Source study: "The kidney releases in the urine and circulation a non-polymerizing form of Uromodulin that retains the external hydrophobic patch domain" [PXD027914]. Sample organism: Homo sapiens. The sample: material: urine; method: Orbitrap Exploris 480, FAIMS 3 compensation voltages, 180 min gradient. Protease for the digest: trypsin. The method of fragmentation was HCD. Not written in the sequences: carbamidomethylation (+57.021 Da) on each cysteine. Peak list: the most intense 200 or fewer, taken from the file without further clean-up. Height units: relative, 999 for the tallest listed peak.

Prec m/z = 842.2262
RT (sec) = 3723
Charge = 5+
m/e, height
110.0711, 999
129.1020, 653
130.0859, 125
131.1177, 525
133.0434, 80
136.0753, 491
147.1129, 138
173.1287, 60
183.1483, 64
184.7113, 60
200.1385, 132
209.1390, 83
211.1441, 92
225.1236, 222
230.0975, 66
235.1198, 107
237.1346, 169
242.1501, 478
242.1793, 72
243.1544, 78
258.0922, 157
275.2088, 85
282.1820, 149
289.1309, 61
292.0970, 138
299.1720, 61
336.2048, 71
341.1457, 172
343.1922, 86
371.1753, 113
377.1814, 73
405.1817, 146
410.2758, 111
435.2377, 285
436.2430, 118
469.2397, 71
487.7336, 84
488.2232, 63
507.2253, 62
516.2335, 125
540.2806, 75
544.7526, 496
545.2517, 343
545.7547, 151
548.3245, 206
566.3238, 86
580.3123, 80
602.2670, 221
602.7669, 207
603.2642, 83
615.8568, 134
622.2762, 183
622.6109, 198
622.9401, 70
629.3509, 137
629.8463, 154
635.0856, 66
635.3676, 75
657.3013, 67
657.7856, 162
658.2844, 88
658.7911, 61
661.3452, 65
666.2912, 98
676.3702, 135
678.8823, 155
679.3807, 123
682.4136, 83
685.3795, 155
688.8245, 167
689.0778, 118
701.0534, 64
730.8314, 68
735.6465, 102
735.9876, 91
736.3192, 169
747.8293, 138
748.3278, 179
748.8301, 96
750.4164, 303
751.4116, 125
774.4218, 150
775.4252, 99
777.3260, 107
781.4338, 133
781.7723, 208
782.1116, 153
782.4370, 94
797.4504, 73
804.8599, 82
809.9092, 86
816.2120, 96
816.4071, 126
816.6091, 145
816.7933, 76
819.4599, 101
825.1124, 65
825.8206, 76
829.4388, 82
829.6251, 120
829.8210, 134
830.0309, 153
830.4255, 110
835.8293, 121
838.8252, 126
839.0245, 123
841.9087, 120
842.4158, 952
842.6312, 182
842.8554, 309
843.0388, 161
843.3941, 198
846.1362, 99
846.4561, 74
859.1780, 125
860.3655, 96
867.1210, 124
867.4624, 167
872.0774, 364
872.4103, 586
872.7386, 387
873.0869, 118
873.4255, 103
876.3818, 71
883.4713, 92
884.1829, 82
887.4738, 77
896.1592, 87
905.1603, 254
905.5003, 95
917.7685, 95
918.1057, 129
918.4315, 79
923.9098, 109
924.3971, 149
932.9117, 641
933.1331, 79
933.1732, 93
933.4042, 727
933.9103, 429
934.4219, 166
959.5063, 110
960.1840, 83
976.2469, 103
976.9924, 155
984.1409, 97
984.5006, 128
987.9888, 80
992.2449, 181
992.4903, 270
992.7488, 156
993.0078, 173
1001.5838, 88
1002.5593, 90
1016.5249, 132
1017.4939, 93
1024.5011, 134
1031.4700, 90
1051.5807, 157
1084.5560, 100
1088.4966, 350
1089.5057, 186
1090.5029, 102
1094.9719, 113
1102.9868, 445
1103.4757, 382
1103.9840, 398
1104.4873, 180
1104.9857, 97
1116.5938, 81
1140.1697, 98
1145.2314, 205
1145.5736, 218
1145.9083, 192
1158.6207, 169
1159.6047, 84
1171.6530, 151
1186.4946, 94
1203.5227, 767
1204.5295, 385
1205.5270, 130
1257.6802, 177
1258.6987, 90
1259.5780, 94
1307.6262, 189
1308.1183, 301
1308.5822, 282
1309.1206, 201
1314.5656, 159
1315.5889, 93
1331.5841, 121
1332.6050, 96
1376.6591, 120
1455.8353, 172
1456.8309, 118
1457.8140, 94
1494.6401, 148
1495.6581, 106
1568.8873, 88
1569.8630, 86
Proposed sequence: LQGSM(+15.99)LKPSSLVVVHPLAKPGADPCLYQN(+0.98)GGCEHICKK picked at isotope +1
Estimated confidence: 90%
Chemical formula: C182H297N51O55S4
Calculated monoisotopic mass: 4205.0894 Da
Intensity explained: 54%
Bond coverage: 22 of 37
Protein's organism: Homo sapiens
Order not fixed by the main ion series: L1-Q2, S4-K7, P8-L11, P16-K19, P20-D23, P24-C25, C32-E33
Matched peaks: 110.0711 imm(H), 129.1020 y1-H2O+, 130.0859 y1-NH3+, 133.0434 imm(C(cam)), 136.0753 imm(Y), 147.1129 y1+, 183.1483 int. PL-CO, 200.1385 int. AK, 209.1390 int. VH-CO, 211.1441 int. PL, 225.1236 b2-NH3+, 230.0975 int. PC-CO, 235.1198 int. HP, 237.1346 int. VH, 242.1501 b2+, 243.1544 b2+ isotope, 258.0922 int. PC, 275.2088 y2+, 282.1820 int. PLA, 289.1309 int. CK, 292.0970 int. GSM(+15.99), 299.1720 b3+, 336.2048 int. VVH, 341.1457 int. PGAD, 343.1922 y5++, 371.1753 int. PCL, 405.1817 int. GSM(+15.99)L, 410.2758 int. PLAK, 435.2377 y3+, 436.2430 y3+ isotope, 469.2397 b5-CH4SO+, 487.7336 y7++, 516.2335 y8++, 544.7526 y9++, 545.2517 y9++ isotope, 545.7547 y9++ 2nd isotope, 548.3245 y4+, 602.2670 y10++, 602.7669 y10++ isotope, 603.2642 y10++ 2nd isotope, 622.2762 y15+++, 622.6109 y15+++ isotope, 622.9401 y15+++ 2nd isotope, 629.3509 b12++, 657.3013 y11-H2O++, 657.7856 y11-NH3++, 658.2844 y11-NH3++ isotope, 658.7911 y11-NH3++ 2nd isotope, 666.2912 y11++, 678.8823 b13++, 679.3807 b13++ isotope, 685.3795 y5+, 735.6465 y19+++, 735.9876 y19+++ isotope, 736.3192 y19+++ 2nd isotope, 747.8293 y12++, 748.3278 y12++ isotope, 748.8301 y12++ 2nd isotope, 774.4218 b7+, 775.4252 b7+ isotope, 777.3260 int. PCLYQN(+0.98), 781.4338 b23+++, 781.7723 b23+++ isotope, 782.1116 b23+++ 2nd isotope, 867.1210 b25+++, 867.4624 b25+++ isotope, 872.0774 y23+++, 872.4103 y23+++ isotope, 872.7386 y23+++ 2nd isotope, 917.7685 y24+++, 918.1057 y24+++ isotope, 923.9098 y15-H2O++, 924.3971 y15-NH3++, 932.9117 y15++, 1001.5838 b19++, 1031.4700 y8+, 1088.4966 y9+, 1089.5057 y9+ isotope, 1090.5029 y9+ 2nd isotope, 1102.9868 y19++, 1158.6207 b11+, 1171.6530 b23++, 1186.4946 y10-NH3+, 1203.5227 y10+, 1204.5295 y10+ isotope, 1205.5270 y10+ 2nd isotope, 1257.6802 b12+, 1307.6262 y23++, 1308.1183 y23++ isotope, 1314.5656 y11-NH3+, 1331.5841 y11+, 1455.8353 b14+, 1456.8309 b14+ isotope, 1494.6401 y12+